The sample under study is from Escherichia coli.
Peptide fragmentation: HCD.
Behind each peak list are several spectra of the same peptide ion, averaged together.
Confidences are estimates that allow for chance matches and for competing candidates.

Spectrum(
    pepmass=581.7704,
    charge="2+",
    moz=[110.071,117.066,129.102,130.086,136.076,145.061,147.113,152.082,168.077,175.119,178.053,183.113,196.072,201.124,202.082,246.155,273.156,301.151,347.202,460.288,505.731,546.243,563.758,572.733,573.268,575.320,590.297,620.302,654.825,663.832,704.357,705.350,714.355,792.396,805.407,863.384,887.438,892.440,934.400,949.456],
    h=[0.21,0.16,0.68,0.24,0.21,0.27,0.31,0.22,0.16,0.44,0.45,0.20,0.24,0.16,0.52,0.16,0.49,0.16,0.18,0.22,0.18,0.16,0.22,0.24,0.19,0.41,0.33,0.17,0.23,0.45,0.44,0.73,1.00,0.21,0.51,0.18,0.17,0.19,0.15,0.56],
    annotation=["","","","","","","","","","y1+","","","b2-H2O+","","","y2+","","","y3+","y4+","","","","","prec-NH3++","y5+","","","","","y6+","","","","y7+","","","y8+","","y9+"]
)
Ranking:
1. (ac)-GNGSTEDLTAR	very strong, 99%
Modified residues: acetylation on the N-terminus
Elemental formula: C45H75N15O21
Theoretical neutral mass: 1161.5262 Da
Intensity explained: 29%
Bonds covered: 9 of 10
Protein: Transcription termination factor Rho (rho, P0AG30)
Protein positions: 150-160